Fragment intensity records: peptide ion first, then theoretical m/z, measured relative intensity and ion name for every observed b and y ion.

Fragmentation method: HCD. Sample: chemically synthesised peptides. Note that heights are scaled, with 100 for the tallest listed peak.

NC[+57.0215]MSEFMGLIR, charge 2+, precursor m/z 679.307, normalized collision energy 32
175.1190 26 y(1)
275.0808 79 b(2)
288.2030 9 y(2)
401.2871 4 y(3)
406.1213 18 b(3)
458.3085 26 y(4)
589.3490 25 y(5)
736.4174 48 y(6)
865.4600 32 y(7)
952.4921 100 y(8)
1083.5326 79 y(9)

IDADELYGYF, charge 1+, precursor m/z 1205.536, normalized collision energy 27
166.0863 4 y(1)
229.1183 7 b(2)
300.1554 5 b(3)
329.1496 10 y(2)
386.1711 4 y(3)
415.1823 23 b(4)
544.2249 100 b(5)
549.2344 8 y(4)
657.3090 29 b(6)
820.3723 20 b(7)
877.3938 21 b(8)
1040.4572 10 b(9)

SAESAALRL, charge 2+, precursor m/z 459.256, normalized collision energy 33
132.1019 4 y(1)
159.0764 74 b(2)
272.1843 3 y(5)^2
288.1190 15 b(3)
288.2030 18 y(2)
375.1510 2 b(4)
401.2871 28 y(3)
472.3242 49 y(4)
543.3613 43 y(5)
630.3933 100 y(6)
759.4359 63 y(7)
830.4730 4 y(8)

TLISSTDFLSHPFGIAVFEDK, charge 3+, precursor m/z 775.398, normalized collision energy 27
147.1128 2 y(1)
215.1390 57 b(2)
262.1397 2 y(2)
328.2231 7 b(3)
415.2551 2 b(4)
538.2507 6 y(4)
630.3246 2 y(11)^2
673.8406 3 y(12)^2
708.3563 2 y(6)
803.9169 8 y(14)^2
861.4303 10 y(15)^2
878.4618 9 y(8)
911.9542 11 y(16)^2
955.4702 27 y(17)^2
998.9862 100 y(18)^2
1055.5282 100 y(19)^2
1122.5830 21 y(10)
1259.6418 3 y(11)
1346.6740 2 y(12)

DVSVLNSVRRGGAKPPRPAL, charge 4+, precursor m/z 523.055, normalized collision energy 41
132.1019 1 y(1)
215.1026 6 b(2)
300.1918 3 y(3)
302.1347 1 b(3)
325.7029 2 y(6)^2
525.9778 8 y(15)^3
553.3456 6 y(5)
560.3409 1 y(11)^2
563.6725 8 y(16)^3
596.6954 11 y(17)^3
625.7061 100 y(18)^3
650.3984 7 y(6)
658.7288 2 y(19)^3
720.4075 1 b(14)^2
778.4934 1 y(7)
788.4631 2 y(15)^2
845.0052 2 y(16)^2

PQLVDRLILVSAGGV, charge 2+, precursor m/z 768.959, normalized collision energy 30
118.0863 16 y(1)
175.1077 26 y(2)
226.1186 52 b(2)
232.1292 46 y(3)
303.1663 23 y(4)
339.2027 20 b(3)
390.1983 42 y(5)
411.7452 16 b(7)^2
438.2711 5 b(4)
468.2873 39 b(8)^2
489.2667 14 y(6)
524.8293 100 b(9)^2
574.3635 35 b(10)^2
602.3508 12 y(7)
617.8795 28 b(11)^2
653.3981 4 b(12)^2
681.9088 10 b(13)^2
709.3992 5 b(6)
822.4832 12 b(7)
935.5673 55 b(8)
984.6201 5 y(10)
1048.6514 61 b(9)
1099.6470 11 y(11)
1147.7197 80 b(10)
1198.7155 16 y(12)
1234.7518 23 b(11)
1305.7889 15 b(12)
1311.7994 25 y(13)
1362.8103 7 b(13)
1419.8318 6 b(14)

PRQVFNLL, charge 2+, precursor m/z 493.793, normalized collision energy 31
132.1019 10 y(1)
241.1477 3 b(4)^2
245.1860 10 y(2)
254.1611 5 b(2)
314.6819 5 b(5)^2
371.7034 28 b(6)^2
382.2197 5 b(3)
428.2454 6 b(7)^2
481.2881 24 b(4)
628.3566 26 b(5)
742.3995 100 b(6)
855.4835 14 b(7)

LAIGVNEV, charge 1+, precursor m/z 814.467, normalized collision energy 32
118.0863 1 y(1)
185.1284 52 b(2)
247.1288 14 y(2)
298.2125 18 b(3)
355.2340 100 b(4)
361.1718 52 y(3)
454.3024 31 b(5)
460.2402 9 y(4)
517.2617 12 y(5)
568.3453 14 b(6)
630.3457 39 y(6)
697.3879 23 b(7)
701.3828 3 y(7)

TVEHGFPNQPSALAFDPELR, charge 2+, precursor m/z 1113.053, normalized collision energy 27
288.2030 12 y(2)
467.2249 8 b(4)
514.2984 100 y(4)
524.2463 15 b(5)
629.3253 4 y(5)
671.3148 42 b(6)
777.8992 4 y(14)^2
847.4308 8 y(7)
882.4105 4 b(8)
948.4736 23 y(17)^2
1010.4690 15 b(9)
1012.9949 12 y(18)^2
1215.6368 23 y(11)
1378.6750 4 b(13)
1554.7911 50 y(14)
1701.8595 8 y(15)
1711.8075 35 b(16)
1758.8810 12 y(16)

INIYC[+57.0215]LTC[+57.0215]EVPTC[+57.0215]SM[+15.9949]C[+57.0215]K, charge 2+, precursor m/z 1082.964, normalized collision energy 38
147.1128 2 y(1)
228.1343 100 b(2)
307.1435 12 y(2)
341.2183 26 b(3)
454.1789 8 y(3)
504.2816 3 b(4)
541.2109 12 y(4)
664.3123 3 b(5)
701.2415 10 y(5)
777.3964 2 b(6)
802.2892 4 y(6)
899.3420 55 y(7)
998.4104 7 y(8)
1127.4530 2 y(9)
1287.4836 3 y(10)
1388.5312 2 y(11)

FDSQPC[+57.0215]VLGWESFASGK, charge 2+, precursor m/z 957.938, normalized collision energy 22
204.1343 5 y(2)
263.1026 21 b(2)
291.1663 11 y(3)
350.1347 8 b(3)
362.2034 7 y(4)
478.1932 44 b(4)
509.2718 3 y(5)
575.2460 2 b(5)
596.3038 10 y(6)
719.3452 57 y(13)^2
725.3464 14 y(7)
735.2767 3 b(6)
783.3745 6 y(14)^2
826.8905 10 y(15)^2
834.3451 14 b(7)
884.4040 2 y(16)^2
911.4258 9 y(8)
947.4291 19 b(8)
968.4472 49 y(9)
1004.4506 3 b(9)
1081.5312 31 y(10)
1180.5997 6 y(11)
1190.5299 5 b(10)
1319.5725 3 b(11)
1340.6304 4 y(12)
1437.6831 100 y(13)
1553.6730 1 b(13)
1624.7101 2 b(14)

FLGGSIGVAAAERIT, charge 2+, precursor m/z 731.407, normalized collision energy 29
261.1598 29 b(2)
318.1812 8 b(3)
375.2027 7 b(4)
389.2507 9 y(3)
462.2347 12 b(5)
518.2933 9 y(4)
575.3188 5 b(6)
589.3304 20 y(5)
615.3355 5 b(13)^2
632.3402 2 b(7)
657.8724 4 y(14)^2
660.3675 31 y(6)
671.8775 3 b(14)^2
731.4046 98 y(7)
802.4457 2 b(9)
830.4730 20 y(8)
887.4945 100 y(9)
1000.5786 24 y(10)
1087.6106 11 y(11)
1144.6321 10 y(12)
1201.6536 63 y(13)
1314.7375 2 y(14)

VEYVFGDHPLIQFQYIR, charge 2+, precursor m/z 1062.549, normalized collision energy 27
175.1190 12 y(1)
229.1183 19 b(2)
392.1816 38 b(3)
491.2500 19 b(4)
657.8695 19 y(10)^2
726.3933 12 y(5)
743.8937 12 y(12)^2
810.3668 12 b(7)
817.4279 31 y(13)^2
854.4519 25 y(6)
866.9621 19 y(14)^2
947.4258 50 b(8)
948.4938 44 y(15)^2
967.5359 12 y(7)
1080.6200 6 y(8)
1157.5626 6 b(10)
1177.6729 100 y(9)
1270.6466 12 b(11)
1314.7317 25 y(10)
1429.7587 6 y(11)
1486.7802 25 y(12)
1633.8485 19 y(13)

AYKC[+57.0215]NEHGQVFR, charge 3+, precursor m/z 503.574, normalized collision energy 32
175.1190 13 y(1)
235.1077 8 b(2)
322.1874 9 y(2)
372.2010 17 y(6)^2
421.2558 12 y(3)
436.7223 2 y(7)^2
452.1925 6 b(7)^2
480.7032 2 b(8)^2
493.7438 10 y(8)^2
523.2333 2 b(4)
544.7325 3 b(9)^2
549.3143 12 y(4)
573.7591 92 y(9)^2
594.2667 1 b(10)^2
606.3358 67 y(5)
637.8066 100 y(10)^2
719.3383 12 y(11)^2
743.3947 22 y(6)
766.3188 3 b(6)
872.4373 6 y(7)
986.4802 10 y(8)
1146.5109 8 y(9)